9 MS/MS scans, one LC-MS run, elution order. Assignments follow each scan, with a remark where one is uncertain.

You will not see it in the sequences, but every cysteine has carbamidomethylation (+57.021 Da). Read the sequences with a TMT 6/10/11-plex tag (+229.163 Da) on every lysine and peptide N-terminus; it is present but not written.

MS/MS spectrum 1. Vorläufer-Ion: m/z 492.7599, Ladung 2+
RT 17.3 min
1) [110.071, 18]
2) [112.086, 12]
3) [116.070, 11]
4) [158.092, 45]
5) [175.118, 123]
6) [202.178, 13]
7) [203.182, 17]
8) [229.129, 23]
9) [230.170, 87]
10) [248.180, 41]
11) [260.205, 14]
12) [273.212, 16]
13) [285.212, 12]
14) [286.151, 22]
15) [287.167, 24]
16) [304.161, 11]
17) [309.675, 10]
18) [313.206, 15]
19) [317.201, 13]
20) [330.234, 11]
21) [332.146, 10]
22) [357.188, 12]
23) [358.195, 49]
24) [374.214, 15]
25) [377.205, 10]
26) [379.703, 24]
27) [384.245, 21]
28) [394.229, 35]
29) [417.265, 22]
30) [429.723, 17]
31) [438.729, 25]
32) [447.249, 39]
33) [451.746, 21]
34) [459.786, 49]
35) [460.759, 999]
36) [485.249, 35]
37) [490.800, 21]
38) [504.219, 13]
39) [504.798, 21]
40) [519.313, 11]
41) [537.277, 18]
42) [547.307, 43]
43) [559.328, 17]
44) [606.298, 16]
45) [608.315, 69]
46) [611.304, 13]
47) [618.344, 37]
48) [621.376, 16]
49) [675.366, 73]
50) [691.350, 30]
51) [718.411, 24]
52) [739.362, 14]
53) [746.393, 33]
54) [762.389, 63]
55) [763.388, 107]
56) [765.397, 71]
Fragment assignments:
112.086 imm. R-NH3
158.092 y1-NH3+
175.118 y1+
229.129 y2-NH3+
230.170 tag ion
286.151 y3-NH3+
357.188 y4-NH3+
374.214 y4+
377.205 b1+
384.245 b2-CH4SO+
460.759 precursor-CH4SO++
537.277 y5+
547.307 b3-CH4SO+
608.315 y6+
611.304 b3+
618.344 b4-CH4SO+
675.366 b5-CH4SO+
739.362 b5+
ID: M[Oxidation]AYAGAR (0.85)
Elemental formula: C39[13C]4H70N11[15N]O12S
Theoretical neutral mass: 983.5061 Da
Cleavages seen: 5 of 6

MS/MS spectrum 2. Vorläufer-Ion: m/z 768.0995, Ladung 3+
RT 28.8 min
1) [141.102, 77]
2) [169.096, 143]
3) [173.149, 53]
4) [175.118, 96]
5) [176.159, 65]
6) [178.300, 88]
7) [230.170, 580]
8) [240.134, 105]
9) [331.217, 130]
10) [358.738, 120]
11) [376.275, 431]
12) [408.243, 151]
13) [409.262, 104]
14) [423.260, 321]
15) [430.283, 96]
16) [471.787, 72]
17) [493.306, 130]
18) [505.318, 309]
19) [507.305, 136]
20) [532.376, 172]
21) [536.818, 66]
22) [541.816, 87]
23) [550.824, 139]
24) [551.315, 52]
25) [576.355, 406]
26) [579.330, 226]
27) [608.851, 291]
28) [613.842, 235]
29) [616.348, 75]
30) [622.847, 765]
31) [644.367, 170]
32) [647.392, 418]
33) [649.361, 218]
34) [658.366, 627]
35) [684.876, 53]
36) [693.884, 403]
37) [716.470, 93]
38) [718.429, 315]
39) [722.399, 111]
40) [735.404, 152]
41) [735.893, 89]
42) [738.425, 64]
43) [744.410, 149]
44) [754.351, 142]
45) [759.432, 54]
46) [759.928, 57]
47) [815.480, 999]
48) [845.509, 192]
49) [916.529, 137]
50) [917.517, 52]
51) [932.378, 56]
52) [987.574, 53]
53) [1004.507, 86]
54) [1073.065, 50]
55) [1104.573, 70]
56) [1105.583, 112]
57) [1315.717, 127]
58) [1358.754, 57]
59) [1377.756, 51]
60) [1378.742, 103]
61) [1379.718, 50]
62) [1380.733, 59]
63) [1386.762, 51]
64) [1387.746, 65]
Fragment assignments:
141.102 int(PA-CO)
169.096 int(PA)
230.170 tag ion
240.134 int(PAA)
358.738 b2++
376.275 y1+
408.243 y6++
423.260 b3++
471.787 b4++
505.318 y2+
507.305 b5++
541.816 b6-H2O++
550.824 b6++
576.355 y3+
579.330 b7++
613.842 b8-H2O++
622.847 b8++
647.392 y4+
649.361 b9-H2O++
658.366 b9++
684.876 b10-H2O++
693.884 b10++
716.470 b2+
718.429 y5+
735.404 b11-H2O++
735.893 b11-NH3++
744.410 b11++
815.480 y6+
845.509 b3+
916.529 y7+
987.574 y8+
1315.717 b9+
1386.762 b10+
ID: KEEPASGSAATPAAAEK (0.99)
Elemental formula: C91[13C]12H171N22[15N]3O33
Theoretical neutral mass: 2301.2785 Da
Cleavages seen: 15 of 16
From protein: Myristoylated alanine-rich C-kinase substrate (Marcks, P26645)

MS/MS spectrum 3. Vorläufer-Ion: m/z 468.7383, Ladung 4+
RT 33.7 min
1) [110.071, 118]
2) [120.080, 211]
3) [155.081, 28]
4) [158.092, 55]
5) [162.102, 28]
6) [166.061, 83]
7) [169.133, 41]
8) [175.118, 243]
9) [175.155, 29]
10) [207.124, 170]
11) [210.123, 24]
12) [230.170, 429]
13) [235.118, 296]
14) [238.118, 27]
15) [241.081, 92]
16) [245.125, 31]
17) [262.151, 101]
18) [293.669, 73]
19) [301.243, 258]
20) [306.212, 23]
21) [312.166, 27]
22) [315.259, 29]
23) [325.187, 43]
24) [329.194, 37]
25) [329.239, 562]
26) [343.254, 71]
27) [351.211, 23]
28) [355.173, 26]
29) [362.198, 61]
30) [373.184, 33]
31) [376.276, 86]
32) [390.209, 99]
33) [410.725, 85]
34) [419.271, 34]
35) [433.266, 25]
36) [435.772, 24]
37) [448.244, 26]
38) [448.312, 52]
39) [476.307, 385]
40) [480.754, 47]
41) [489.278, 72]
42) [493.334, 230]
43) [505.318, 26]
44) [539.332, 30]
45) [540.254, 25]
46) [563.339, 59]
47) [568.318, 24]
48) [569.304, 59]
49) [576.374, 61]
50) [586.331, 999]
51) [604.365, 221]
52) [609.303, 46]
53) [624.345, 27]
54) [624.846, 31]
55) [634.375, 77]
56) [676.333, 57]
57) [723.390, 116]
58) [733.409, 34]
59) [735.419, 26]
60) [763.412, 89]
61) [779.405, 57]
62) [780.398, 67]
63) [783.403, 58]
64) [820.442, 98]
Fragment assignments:
110.071 imm. H
120.080 imm. F
158.092 y1-NH3+
175.118 y1+
207.124 int(PH-CO)
230.170 tag ion
235.118 int(PH)
245.125 y2-NH3+
262.151 y2+
293.669 y5++
301.243 a1+
325.187 int(PVQ)
329.239 b1+
362.198 y6++
373.184 y3-NH3+
390.209 y3+
410.725 y7++
448.312 a2+
476.307 b2+
480.754 y9-H2O++
489.278 y4+
568.318 y5-H2O+
569.304 y5-NH3+
576.374 a3+
586.331 y5+
604.365 b3+
723.390 y6+
733.409 b4+
820.442 y7+
ID: VFQECGTPHPVQSR isolated at M+1 (0.90)
Elemental formula: C78[13C]4H128N23[15N]O24S
Theoretical neutral mass: 1869.9359 Da
Cleavages seen: 11 of 13
From protein: Glypican-2 (Gpc2, Q8BKV1)

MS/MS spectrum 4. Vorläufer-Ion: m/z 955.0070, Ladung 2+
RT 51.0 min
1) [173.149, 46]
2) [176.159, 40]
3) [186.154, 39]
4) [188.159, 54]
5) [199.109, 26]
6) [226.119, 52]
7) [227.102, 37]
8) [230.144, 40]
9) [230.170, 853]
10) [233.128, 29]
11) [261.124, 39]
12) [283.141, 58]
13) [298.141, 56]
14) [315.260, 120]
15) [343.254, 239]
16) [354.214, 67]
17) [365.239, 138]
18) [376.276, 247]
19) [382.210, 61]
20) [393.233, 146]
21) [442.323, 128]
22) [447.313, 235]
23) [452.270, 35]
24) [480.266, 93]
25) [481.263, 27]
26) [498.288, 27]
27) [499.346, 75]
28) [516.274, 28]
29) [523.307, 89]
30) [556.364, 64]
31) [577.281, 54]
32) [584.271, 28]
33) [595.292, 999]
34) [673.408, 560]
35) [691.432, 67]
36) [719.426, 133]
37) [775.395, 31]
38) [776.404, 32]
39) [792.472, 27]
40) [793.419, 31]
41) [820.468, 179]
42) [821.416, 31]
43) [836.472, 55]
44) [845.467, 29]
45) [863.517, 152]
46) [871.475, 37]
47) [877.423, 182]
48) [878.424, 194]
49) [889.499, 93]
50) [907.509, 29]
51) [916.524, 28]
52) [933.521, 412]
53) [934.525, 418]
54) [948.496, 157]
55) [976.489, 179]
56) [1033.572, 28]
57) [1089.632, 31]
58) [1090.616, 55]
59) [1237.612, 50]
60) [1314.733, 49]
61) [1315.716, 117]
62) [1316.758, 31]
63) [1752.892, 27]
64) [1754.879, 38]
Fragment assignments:
199.109 int(PE-CO)
226.119 int(PQ)
227.102 int(PE)
230.170 tag ion
233.128 int(PY-CO)
261.124 int(PY)
283.141 int(PQG)
298.141 int(PEA)
365.239 a1+
376.276 y1+
382.210 int(PQGV)
393.233 b1+
447.313 y2+
452.270 a2+
480.266 b2+
577.281 b3-H2O+
595.292 b3+
673.408 y4+
836.472 y5+
877.423 b6+
878.424 b6+ 13C
933.521 y6+
934.525 y6+ 13C
948.496 a7+
976.489 b7+
1314.733 y10+
ID: YSDPQGVPYPEAK (0.99)
Elemental formula: C82[13C]8H135N17[15N]2O26
Theoretical neutral mass: 1908.0035 Da
Cleavages seen: 9 of 12

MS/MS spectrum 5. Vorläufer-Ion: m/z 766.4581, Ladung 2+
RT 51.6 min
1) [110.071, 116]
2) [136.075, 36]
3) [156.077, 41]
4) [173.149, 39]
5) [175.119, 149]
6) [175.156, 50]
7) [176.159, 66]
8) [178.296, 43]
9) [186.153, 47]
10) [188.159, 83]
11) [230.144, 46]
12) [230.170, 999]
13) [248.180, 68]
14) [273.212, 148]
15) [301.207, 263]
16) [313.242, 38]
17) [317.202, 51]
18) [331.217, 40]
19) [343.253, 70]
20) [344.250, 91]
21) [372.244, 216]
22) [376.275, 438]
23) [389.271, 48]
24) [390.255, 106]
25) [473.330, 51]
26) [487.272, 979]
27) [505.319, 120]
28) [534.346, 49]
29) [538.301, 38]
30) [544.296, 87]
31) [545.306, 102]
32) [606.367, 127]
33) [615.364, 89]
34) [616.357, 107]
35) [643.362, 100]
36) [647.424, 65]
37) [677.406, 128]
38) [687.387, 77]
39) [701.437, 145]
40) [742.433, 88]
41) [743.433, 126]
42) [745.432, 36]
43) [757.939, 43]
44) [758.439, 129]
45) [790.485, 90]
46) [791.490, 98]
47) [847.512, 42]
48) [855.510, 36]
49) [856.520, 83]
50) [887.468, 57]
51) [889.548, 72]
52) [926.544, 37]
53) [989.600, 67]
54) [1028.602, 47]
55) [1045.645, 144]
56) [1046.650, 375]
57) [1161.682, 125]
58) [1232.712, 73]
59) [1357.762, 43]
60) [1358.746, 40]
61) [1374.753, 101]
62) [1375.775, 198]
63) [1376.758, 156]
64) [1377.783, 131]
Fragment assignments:
230.170 tag ion
273.212 a1+
301.207 b1+
344.250 a2+
372.244 b2+
376.275 y1+
487.272 b3+
505.319 y2+
544.296 b4+
606.367 y3+
615.364 a5+
616.357 y10++
643.362 b5+
677.406 y4+
742.433 b6+
757.939 precursor-NH3++
790.485 y5+
855.510 b7+
889.548 y6+
926.544 b8+
1045.645 y8+
ID: AAN[Deamidated]GVVLATEK (0.99)
Elemental formula: C62[13C]8H120N14[15N]2O21
Theoretical neutral mass: 1530.9023 Da
Cleavages seen: 10 of 10

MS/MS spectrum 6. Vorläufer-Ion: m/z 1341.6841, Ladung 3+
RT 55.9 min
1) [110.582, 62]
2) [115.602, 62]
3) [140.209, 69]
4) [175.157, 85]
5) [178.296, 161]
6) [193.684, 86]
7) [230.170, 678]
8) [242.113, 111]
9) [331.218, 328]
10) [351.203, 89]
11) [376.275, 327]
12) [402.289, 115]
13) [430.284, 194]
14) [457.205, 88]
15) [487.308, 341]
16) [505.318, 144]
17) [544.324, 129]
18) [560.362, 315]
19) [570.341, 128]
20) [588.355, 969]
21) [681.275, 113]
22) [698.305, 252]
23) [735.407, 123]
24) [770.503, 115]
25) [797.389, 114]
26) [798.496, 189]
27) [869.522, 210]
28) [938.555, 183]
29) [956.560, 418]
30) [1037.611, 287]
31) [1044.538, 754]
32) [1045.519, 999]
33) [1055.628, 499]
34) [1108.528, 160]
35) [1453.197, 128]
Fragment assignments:
230.170 tag ion
242.113 int(PGS)
331.218 b1+
376.275 y1+
402.289 a2+
430.284 b2+
457.205 int(PGSTN)
487.308 b3+
505.318 y2+
560.362 a4+
570.341 b4-H2O+
588.355 b4+
735.407 y4+
798.496 b6+
869.522 b7+
938.555 b8-H2O+
956.560 b8+
1037.611 b9-H2O+
1044.538 y7-CH4SO+
1055.628 b9+
1108.528 y7+
ID: TVGTPIASVPGSTNTGTVPGSEKDSDPM[Oxidation]ETEEK isolated at M+1 (0.80)

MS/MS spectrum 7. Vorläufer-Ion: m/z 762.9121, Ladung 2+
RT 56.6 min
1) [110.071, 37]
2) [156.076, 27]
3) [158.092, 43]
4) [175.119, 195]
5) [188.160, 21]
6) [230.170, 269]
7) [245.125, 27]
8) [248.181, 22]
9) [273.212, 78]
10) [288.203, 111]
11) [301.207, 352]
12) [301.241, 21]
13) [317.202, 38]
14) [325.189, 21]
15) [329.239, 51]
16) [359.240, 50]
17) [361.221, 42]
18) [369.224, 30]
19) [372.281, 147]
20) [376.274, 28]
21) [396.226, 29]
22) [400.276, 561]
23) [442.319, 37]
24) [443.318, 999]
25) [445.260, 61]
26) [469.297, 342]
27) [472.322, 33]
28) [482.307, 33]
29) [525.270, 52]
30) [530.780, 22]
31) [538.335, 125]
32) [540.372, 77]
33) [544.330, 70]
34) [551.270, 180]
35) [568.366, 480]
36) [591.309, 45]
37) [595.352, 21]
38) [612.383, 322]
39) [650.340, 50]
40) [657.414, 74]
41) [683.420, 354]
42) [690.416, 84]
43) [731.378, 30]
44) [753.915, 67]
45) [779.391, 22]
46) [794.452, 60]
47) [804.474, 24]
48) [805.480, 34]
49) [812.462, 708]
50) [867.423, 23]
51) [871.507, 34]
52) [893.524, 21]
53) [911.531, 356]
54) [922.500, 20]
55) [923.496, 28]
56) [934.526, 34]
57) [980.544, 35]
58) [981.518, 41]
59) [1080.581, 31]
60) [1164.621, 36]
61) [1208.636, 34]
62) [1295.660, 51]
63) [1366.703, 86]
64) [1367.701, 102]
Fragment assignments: no assignments
ID: unknown

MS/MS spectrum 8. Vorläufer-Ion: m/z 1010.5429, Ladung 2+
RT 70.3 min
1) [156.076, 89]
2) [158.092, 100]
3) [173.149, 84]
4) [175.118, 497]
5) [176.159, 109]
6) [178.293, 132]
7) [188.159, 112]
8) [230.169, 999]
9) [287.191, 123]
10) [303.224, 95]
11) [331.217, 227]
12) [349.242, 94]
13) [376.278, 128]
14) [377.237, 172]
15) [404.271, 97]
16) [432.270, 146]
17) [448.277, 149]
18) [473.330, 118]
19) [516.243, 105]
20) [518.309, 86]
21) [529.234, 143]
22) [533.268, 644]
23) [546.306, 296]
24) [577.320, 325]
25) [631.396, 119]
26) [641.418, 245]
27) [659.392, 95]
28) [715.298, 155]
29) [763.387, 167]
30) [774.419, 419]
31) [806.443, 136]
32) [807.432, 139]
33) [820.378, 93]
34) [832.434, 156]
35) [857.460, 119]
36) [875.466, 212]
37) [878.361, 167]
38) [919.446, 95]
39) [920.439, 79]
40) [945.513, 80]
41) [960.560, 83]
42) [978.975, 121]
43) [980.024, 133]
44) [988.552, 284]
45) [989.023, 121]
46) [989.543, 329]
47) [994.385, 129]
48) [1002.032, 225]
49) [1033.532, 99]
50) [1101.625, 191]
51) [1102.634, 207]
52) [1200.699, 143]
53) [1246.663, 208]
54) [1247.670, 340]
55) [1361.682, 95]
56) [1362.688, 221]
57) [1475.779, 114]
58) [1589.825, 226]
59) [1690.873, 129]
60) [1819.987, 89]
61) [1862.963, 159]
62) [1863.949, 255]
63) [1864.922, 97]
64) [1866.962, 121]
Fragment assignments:
158.092 y1-NH3+
175.118 y1+
230.169 tag ion
303.224 a1+
331.217 b1+
404.271 a2+
432.270 b2+
516.243 y4-NH3+
518.309 a3+
533.268 y4+
546.306 b3+
631.396 a4+
659.392 b4+
774.419 b5+
820.378 y7+
857.460 b6-H2O+
875.466 b6+
919.446 y8+
960.560 a7+
988.552 b7+
1002.032 precursor-NH3++
1101.625 b8+
1102.634 b8+ 13C
1200.699 b9+
1246.663 y11+
1361.682 y12+
ID: TTNIDTLLVATDQTER (0.99)
Elemental formula: C82[13C]4H147N22[15N]O32
Theoretical neutral mass: 2019.0687 Da
Cleavages seen: 11 of 15

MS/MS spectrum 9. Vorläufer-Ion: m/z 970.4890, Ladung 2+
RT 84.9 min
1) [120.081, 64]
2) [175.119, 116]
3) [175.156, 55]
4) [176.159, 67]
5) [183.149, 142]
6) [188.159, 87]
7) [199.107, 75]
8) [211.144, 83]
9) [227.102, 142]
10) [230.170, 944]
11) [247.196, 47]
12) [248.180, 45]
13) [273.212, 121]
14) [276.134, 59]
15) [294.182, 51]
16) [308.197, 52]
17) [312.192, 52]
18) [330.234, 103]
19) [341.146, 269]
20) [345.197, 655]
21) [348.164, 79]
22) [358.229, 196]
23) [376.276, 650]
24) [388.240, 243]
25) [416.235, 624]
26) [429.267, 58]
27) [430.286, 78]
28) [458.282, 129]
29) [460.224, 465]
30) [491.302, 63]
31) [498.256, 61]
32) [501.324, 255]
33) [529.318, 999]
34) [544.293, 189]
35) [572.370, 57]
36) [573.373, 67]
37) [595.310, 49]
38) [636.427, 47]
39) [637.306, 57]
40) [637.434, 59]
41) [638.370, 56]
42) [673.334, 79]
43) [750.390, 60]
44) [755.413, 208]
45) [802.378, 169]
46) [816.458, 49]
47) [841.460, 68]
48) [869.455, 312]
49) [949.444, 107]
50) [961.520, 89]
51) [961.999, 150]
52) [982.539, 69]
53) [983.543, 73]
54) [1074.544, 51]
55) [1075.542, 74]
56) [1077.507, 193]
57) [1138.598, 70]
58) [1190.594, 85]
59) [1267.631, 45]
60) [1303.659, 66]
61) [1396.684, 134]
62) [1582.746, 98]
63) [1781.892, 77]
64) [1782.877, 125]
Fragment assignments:
120.081 imm. F
175.119 y1+
230.170 tag ion
330.234 a1+
348.164 y2-NH3+
358.229 b1+
429.267 b2+
544.293 b3+
637.306 y5+
673.334 b4+
750.390 y6+
802.378 b5+
949.444 b6+
1077.507 b7+
1138.598 y9+
1190.594 b8+
1267.631 y10+
1303.659 b9+
1396.684 y11+
1582.746 y13+
ID: QADEEFQILANSW[Trp->Kynurenin]R (0.90)
Elemental formula: C82[13C]4H131N22[15N]O28
Theoretical neutral mass: 1938.9638 Da
Cleavages seen: 10 of 13

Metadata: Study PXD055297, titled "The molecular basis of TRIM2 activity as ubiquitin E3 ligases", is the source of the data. Species in the dataset: Homo sapiens and Mus musculus. Experimental condition: method: TMT isobaric labelling, high pH reversed-phase fractionation, nanoLC-MS/MS DDA; fraction: fraction 10. Proteolytic enzyme: trypsin. The data were collected using HCD fragmentation.